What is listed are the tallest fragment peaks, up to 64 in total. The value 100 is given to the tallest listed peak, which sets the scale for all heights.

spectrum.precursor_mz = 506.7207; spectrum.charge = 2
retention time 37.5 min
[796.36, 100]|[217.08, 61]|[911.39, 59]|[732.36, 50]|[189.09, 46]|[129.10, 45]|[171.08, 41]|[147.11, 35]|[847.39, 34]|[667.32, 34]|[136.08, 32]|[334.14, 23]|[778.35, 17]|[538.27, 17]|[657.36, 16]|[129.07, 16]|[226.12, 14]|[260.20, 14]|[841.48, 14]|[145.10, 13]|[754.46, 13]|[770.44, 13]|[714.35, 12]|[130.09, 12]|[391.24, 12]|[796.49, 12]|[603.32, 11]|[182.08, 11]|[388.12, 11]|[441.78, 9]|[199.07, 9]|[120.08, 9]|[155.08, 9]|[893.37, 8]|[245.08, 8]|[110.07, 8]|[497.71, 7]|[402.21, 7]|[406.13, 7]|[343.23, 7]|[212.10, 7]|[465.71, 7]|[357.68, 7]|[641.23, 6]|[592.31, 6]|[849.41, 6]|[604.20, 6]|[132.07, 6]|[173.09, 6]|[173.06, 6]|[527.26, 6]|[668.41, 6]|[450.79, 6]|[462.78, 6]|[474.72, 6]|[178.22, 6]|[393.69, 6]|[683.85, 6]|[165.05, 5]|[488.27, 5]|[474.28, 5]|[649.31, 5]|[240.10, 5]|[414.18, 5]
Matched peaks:
y1 +K 147.11
y2 +I 260.20
y3 +M 391.24
y4 +M[Oxidation] 538.27
y5 +E 667.32
y6 +E 796.36
y7 +D 911.39
b2 +TD 217.08
y1-18 129.10
y1-17 130.09
y4-64 474.28
y5-64 603.32
y5-18 649.31
y6-64 732.36
y6-18 778.35
y7-64 847.39
y7-18 893.37
b2-18 199.07
b5-18 604.20
a2 189.09
precursor-64^2 474.72
precursor-18^2 497.71
internal DE 245.08
internal EEM[Oxidation]-18 388.12
internal EEM[Oxidation] 406.13
What it could be:
1. TDEEM[Oxidation]MIK - 95%
Calculated monoisotopic mass: 1011.4253 Da
Error: +1.5 ppm
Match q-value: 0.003
Protein: Short/branched chain specific acyl-CoA dehydrogenase, mitochondrial (ACADSB, P45954)
Position in protein: 58-65
Species: Homo sapiens
Measured neutral mass: 1011.427 Da
Order not fixed by the main ion series: none

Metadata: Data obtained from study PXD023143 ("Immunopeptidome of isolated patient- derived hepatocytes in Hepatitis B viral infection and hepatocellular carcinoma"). Source species: Homo sapiens. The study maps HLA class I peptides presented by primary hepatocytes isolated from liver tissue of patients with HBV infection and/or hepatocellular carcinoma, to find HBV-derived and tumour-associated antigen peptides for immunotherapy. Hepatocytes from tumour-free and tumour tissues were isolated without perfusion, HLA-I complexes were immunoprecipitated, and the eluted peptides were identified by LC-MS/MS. The spectra come from peptides that were not subjected to protease digestion. Measured on Orbitrap Fusion Lumos (HCD).